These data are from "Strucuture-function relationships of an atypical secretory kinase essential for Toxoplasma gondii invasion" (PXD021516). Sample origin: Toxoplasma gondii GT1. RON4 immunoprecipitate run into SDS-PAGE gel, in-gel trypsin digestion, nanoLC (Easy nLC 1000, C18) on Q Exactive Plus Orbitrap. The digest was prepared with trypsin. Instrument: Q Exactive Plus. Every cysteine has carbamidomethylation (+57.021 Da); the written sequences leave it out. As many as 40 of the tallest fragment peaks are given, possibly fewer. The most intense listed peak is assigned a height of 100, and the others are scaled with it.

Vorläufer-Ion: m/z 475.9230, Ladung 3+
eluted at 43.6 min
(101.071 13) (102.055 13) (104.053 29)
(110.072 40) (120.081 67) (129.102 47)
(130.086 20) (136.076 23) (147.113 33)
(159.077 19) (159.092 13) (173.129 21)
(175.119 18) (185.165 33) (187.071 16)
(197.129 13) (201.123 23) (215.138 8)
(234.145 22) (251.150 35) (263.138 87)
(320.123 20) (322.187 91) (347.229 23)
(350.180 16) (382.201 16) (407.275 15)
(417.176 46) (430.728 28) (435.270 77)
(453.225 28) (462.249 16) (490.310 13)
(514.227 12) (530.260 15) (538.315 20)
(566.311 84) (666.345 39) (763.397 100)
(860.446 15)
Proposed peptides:
- LHALMPPGFDISK, secure
Formula: C66H104N16O17S; Backbone bonds with an ion: 9 of 12; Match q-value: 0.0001; Protein match: Putative myosin light chain 2 (TGGT1_297470, A0A125YSU4); Residues whose order the peaks leave open: L1-H2, G8-D10
Identified fragments:
(101.071 13) [none] (102.055 13) [none] (104.053 29) [imm. M]
(110.072 40) [imm. H] (120.081 67) [imm. F] (129.102 47) [y1-H2O]
(130.086 20) [y1-NH3] (136.076 23) [none] (147.113 33) [y1]
(159.077 19) [none] (159.092 13) [none] (173.129 21) [IS-CO internal]
(175.119 18) [none] (185.165 33) [none] (187.071 16) [none]
(197.129 13) [none] (201.123 23) [IS internal] (215.138 8) [none]
(234.145 22) [y2] (251.150 35) [b2] (263.138 87) [none]
(320.123 20) [GFD internal] (322.187 91) [b3] (347.229 23) [y3]
(350.180 16) [none] (382.201 16) [y7^2+] (407.275 15) [a4]
(417.176 46) [PGFD internal] (430.728 28) [y8^2+] (435.270 77) [b4]
(453.225 28) [HALM internal] (462.249 16) [none] (490.310 13) [none]
(514.227 12) [PPGFD internal] (530.260 15) [PGFDI internal] (538.315 20) [a5]
(566.311 84) [b5] (666.345 39) [y6] (763.397 100) [y7]
(860.446 15) [y8]